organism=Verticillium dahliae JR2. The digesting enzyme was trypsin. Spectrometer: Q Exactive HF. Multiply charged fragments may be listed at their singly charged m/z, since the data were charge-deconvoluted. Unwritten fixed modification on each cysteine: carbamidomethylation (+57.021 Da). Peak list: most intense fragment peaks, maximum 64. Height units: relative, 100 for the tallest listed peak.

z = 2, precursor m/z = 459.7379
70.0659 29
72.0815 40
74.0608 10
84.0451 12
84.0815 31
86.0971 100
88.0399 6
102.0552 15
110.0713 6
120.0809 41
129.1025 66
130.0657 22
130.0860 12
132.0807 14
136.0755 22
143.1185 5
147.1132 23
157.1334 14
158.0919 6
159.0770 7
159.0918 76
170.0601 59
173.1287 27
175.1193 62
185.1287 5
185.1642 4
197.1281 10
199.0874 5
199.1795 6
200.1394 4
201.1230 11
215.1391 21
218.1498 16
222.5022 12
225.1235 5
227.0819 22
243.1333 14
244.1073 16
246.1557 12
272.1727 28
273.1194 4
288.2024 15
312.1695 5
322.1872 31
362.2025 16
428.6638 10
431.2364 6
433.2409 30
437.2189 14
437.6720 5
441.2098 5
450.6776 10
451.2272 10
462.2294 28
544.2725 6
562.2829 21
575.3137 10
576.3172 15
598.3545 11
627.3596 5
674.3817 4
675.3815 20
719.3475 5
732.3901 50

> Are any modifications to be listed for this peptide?
None.

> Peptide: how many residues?
Peptide length = 9 residues.

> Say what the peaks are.
ion	m/z
L/I immonium	86.0971
W immonium	159.0918
y1-18	129.1025
y8	732.3901
K-17 immonium	84.0815
y5	433.2409
y1	147.1132
y6	562.2829
y2	218.1498
b2	244.1073
y4	362.2025
E immonium	102.0552
E-18 immonium	84.0451
y1-17	130.0860
y2-17	201.1230
prec-17(2+)	451.2272
y6-18	544.2725
y2-18	200.1394

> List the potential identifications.
WGLEAGSAK (99%)

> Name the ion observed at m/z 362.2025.
Identity of m/z 362.2025: y4 - the last 4 residues (GSAK), charge 1+.

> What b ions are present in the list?
b2.

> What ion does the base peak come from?
At m/z 86.0971 the ion is L/I immonium, which denotes the immonium ion of leucine or isoleucine.

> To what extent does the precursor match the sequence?
The calculated m/z is 459.7376, so the error is +0.6 ppm.